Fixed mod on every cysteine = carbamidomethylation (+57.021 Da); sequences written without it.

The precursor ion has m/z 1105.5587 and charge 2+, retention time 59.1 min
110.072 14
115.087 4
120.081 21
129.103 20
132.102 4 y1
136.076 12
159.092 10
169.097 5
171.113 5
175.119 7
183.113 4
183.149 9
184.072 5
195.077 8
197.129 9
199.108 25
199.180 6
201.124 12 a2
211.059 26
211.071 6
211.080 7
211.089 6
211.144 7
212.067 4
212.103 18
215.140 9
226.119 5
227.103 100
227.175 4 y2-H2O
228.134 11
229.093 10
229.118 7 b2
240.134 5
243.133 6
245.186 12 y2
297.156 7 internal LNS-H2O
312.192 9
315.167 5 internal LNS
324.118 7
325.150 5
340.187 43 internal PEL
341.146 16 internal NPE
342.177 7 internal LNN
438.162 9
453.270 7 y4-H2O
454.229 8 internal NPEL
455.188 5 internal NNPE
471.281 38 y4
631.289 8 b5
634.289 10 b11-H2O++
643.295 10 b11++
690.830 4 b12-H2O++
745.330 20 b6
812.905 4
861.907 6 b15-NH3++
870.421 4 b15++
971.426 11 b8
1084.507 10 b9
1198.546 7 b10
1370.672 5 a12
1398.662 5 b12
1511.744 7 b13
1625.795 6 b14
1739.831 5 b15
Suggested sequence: DLMDRNPELNSLLNNPEIL - very strong, 99%
Modified residues: none | Formula: C94H156N26O33S | Theoretical neutral mass: 2209.1049 Da | Precursor error: -0.9 ppm

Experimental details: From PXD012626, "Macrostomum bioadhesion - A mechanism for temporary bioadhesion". The material is from Macrostomum lignano. Proteins were digested with trypsin. MS/MS on Q Exactive, fragmentation by HCD.